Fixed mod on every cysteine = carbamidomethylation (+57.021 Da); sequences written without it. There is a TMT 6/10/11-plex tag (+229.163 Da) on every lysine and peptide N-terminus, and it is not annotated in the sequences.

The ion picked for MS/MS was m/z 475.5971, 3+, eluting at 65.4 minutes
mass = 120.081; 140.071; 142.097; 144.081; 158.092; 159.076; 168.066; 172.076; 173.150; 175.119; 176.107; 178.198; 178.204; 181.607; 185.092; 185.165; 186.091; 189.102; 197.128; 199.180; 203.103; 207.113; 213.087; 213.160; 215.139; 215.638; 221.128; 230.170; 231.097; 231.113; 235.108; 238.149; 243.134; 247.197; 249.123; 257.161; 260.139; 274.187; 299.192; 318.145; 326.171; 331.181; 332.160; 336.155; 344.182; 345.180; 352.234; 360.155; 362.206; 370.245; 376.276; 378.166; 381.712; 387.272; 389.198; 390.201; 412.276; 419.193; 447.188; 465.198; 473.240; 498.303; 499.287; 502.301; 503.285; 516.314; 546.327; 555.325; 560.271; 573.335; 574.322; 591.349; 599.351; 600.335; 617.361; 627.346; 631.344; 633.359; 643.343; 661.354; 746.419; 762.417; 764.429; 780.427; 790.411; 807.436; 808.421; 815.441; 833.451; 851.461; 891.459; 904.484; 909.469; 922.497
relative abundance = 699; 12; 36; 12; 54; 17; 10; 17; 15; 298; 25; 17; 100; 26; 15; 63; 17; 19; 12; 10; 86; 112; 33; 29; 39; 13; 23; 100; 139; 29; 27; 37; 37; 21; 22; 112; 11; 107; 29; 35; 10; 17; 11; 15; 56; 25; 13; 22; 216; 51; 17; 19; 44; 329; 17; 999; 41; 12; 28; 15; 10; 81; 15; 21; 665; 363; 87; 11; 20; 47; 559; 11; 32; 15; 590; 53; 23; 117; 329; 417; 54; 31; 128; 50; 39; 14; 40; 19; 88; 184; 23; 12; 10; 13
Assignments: [(120.081, "imm(F)"), (158.092, "y1-NH3"), (159.076, "internal AS"), (175.119, "y1"), (185.165, "internal LV-CO"), (203.103, "internal TE-CO"), (207.113, "internal SF-CO"), (213.087, "internal TE-H2O"), (213.160, "internal LV"), (215.139, "internal EL-CO"), (221.128, "internal FT-CO"), (230.170, "intact tag"), (231.097, "internal TE"), (231.113, "internal FT-H2O"), (235.108, "internal SF"), (243.134, "internal EL"), (249.123, "internal FT"), (257.161, "y2-NH3"), (274.187, "y2"), (318.145, "internal SFT-H2O"), (326.171, "internal TEL-H2O"), (336.155, "internal SFT"), (344.182, "internal TEL"), (360.155, "internal FTE-H2O"), (362.206, "a1"), (370.245, "y3-NH3"), (378.166, "internal FTE"), (387.272, "y3"), (390.201, "b1"), (465.198, "internal SFTE"), (498.303, "y4-H2O"), (499.287, "y4-NH3"), (503.285, "b2"), (516.314, "y4"), (546.327, "a3"), (574.322, "b3"), (599.351, "y5-H2O"), (600.335, "y5-NH3"), (617.361, "y5"), (633.359, "a4"), (643.343, "b4-H2O"), (661.354, "b4"), (746.419, "y6-H2O"), (764.429, "y6"), (780.427, "a5"), (790.411, "b5-H2O"), (808.421, "b5"), (833.451, "y7-H2O"), (851.461, "y7"), (891.459, "b6-H2O"), (904.484, "y8-H2O"), (909.469, "b6"), (922.497, "y8")]
Leading candidate: CLASFTELVR (99%)
Modified residues: only the fixed ones | Precursor error: -0.1 ppm | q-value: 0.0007 | Species: Mus musculus | Measured neutral mass: 1423.769 Da | Specificity: one end was not made by the enzyme | Stretches of unproven order: none

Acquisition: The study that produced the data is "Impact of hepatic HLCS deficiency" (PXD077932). Sample: Mus musculus. The sample: run type: fraction series; material: liver; genotype: Hlcs floxed; time: 24 h fasted; tmt mix: eGFP-injected control and iCre-injected Hlcs liver knockout; fraction: 9. The enzyme used for digestion was trypsin. Spectra were recorded on Orbitrap Fusion Lumos using HCD fragmentation.